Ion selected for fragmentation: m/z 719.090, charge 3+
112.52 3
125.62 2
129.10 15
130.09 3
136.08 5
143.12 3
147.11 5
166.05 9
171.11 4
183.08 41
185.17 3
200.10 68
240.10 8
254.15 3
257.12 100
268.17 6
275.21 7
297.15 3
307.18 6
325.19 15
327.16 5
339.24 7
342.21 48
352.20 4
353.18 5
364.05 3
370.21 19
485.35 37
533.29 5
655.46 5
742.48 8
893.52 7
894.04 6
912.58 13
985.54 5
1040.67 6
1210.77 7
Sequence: AQGLPTYTLAVQGISGLPLKK
Match probability: 99%
Molecular formula: C99H167N25O28; Calculated monoisotopic mass: 2154.2412 Da; Matched intensity: 86%; Residues whose order the peaks leave open: A1-Q2, P5-L9, A10-V11, G13-I14, G16-L17, P18-L19
Interpreted peaks: y_1-18 129.10; y_1-17 130.09; Y immonium 136.08; internal-GL-28 143.12; y_1 147.11; internal-GL 171.11; b_2-17 183.08; b_2 200.10; b_3-17 240.10; b_3 257.12; internal-GLP 268.17; y_2 275.21; internal-PLK 339.24; a_4 342.21; b_4-18 352.20; b_4-17 353.18; b_4 370.21; y_4 485.35; y_6 655.46; y_7 742.48; y_17^2 893.52; y_9 912.58; y_10 1040.67; y_12 1210.77

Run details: The sample derives from Homo sapiens. Peptides were fragmented with HCD.